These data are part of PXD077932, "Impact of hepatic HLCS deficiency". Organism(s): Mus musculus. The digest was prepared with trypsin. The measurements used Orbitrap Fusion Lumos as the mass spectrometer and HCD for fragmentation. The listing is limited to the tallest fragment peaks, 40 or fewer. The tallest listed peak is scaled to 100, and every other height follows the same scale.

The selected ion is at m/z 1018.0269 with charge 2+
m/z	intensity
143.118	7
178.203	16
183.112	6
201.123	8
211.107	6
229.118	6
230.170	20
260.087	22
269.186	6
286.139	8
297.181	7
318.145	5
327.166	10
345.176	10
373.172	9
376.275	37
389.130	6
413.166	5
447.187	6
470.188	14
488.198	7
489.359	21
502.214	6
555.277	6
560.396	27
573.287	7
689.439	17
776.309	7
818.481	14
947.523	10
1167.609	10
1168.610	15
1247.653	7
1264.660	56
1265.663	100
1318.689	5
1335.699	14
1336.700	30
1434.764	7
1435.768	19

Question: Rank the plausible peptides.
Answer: EVSDGIVAPGYEEEALK[+229.1629] (secure)

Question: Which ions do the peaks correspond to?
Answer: y9 = 1264.660; y1 = 376.275; y3 = 560.396; int. SDG = 260.087; y2 = 489.359; cleaved tag = 230.170; y4 = 689.439; y8 isotope = 1168.610; y10 = 1335.699; b5-H2O = 470.188; y5 = 818.481; y8 = 1167.609; y6 = 947.523; int. SDGI = 373.172; int. DGI = 286.139; a2 = 201.123; y11 = 1434.764; b5 = 488.198; b2 = 229.118; b2-H2O = 211.107; int. PGYE = 447.187; b4-H2O = 413.166; int. PGY = 318.145

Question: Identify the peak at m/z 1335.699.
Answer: m/z 1335.699 is y10: the last 10 residues (APGYEEEALK), charge 1+.

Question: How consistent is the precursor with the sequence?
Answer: The error is +1.6 ppm relative to the theoretical m/z of 1018.0253.